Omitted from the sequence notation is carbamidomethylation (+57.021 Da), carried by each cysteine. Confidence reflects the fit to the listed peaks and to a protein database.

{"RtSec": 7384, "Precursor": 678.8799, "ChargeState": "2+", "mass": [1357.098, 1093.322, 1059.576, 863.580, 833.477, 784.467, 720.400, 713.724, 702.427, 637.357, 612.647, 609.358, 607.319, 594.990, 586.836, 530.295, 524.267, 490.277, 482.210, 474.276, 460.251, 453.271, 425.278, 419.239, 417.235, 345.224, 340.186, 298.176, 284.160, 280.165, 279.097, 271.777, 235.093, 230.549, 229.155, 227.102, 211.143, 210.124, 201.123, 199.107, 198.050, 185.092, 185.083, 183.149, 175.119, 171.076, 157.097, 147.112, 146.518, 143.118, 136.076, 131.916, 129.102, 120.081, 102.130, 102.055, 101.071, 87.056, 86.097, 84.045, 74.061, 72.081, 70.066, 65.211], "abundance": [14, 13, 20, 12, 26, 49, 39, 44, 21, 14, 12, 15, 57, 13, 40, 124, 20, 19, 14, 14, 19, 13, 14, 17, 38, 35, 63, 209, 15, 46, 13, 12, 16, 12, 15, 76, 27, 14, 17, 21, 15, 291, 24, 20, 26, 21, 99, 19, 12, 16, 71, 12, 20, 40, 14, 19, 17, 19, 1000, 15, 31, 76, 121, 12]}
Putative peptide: SPLPEILFDVAR (prob. 99%)
Modified residues: none; Theoretical neutral mass: 1355.7449 Da; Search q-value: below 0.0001; From protein: Benzodiazapine receptor (CNAG_06453, J9VW34); Position in protein: 2-13; Protein's organism: Cryptococcus neoformans; Observed mass: 1355.745 Da; Residues the ladder does not order: S1-P2, P4-E5, V10-A11
Annotation: 70.066 -> imm. P; 72.081 -> imm. V; 84.045 -> imm. E-H2O; 86.097 -> imm. L/I; 102.055 -> imm. E; 120.081 -> imm. F; 157.097 -> a2; 175.119 -> y1; 183.149 -> internal PL-CO; 185.092 -> b2; 199.107 -> internal PE-CO; 211.143 -> internal PL; 227.102 -> internal PE; 280.165 -> b3-H2O; 298.176 -> b3; 340.186 -> internal LPE; 345.224 -> y3; 453.271 -> internal LPEI; 460.251 -> y4; 524.267 -> b5; 530.295 -> y9²⁺; 586.836 -> y10²⁺; 607.319 -> y5; 609.358 -> a6; 637.357 -> b6; 720.400 -> y6; 1059.576 -> y9

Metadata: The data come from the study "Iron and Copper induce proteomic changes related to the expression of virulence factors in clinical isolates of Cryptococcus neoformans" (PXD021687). The sample was obtained from Cryptococcus neoformans VNI. The study asks how combined iron and copper exposure changes the cytoplasmic proteome of two clinical isolates of Cryptococcus neoformans var. grubii VNI with high and low pathogenicity. Each isolate was grown in minimal medium with or without 50 µM iron plus 500 µM copper, in four biological replicates, and the conditions were compared by label-free quantitative proteomics. Sample details: strain: clinical isolate 2807 (VNI); material: cytoplasmic protein extract of yeast cells; medium: minimal medium. enzyme=trypsin. Mass spectrometer: Q Exactive HF.